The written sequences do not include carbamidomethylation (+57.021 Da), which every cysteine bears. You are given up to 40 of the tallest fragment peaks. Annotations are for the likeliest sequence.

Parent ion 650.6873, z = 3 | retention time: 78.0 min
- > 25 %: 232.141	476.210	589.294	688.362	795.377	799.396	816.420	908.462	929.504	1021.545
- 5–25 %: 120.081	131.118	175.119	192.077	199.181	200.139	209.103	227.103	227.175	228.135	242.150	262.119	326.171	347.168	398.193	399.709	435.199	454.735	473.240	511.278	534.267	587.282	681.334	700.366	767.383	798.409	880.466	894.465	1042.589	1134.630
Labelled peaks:
175.119,y1
232.141,y2
347.168,y3
476.210,y4
589.294,y5
688.362,y6
816.420,y7
929.504,y8
1042.589,y9
209.103,b2
435.199,b4
534.267,b5
681.334,b6
795.377,b7
398.193,b7++
908.462,b8
454.735,b8++
1021.545,b9
511.278,b9++
1134.630,b10
798.409,y7-H2O
799.396,y7-NH3
399.709,y7-H2O++
767.383,a7
880.466,a8
199.181,int. IL-CO
200.139,int. NI-CO
227.103,int. PE
227.175,int. IL
228.135,int. NI
242.150,int. LQ
262.119,int. FN
326.171,int. PEV
473.240,int. PEVF
587.282,int. PEVFN
700.366,int. PEVFNI
120.081,imm F
Best hit: AHPEVFNILLQVLEDGR
Confidence: 99%
Modified residues: none | Precursor mass error: +1.5 ppm | Matched intensity: 98% | Bonds covered: 14 of 16 | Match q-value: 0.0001 | Source protein: AAA domain-containing protein (GQ588_02575, A0A857DFM6) | Species: Dehalobacter restrictus | Neutral mass: 1949.040 Da

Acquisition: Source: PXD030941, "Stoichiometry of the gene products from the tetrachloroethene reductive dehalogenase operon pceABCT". The sample is from Dehalobacter restrictus. Cell-free extracts and soluble and membrane fractions from cultures grown on H2 with tetrachloroethene were analysed by discovery shotgun proteomics. These runs guided peptide selection for a targeted, heavy-peptide quantification. Proteins were cut into peptides with trypsin. Run on Orbitrap Exploris 480, fragmented with HCD.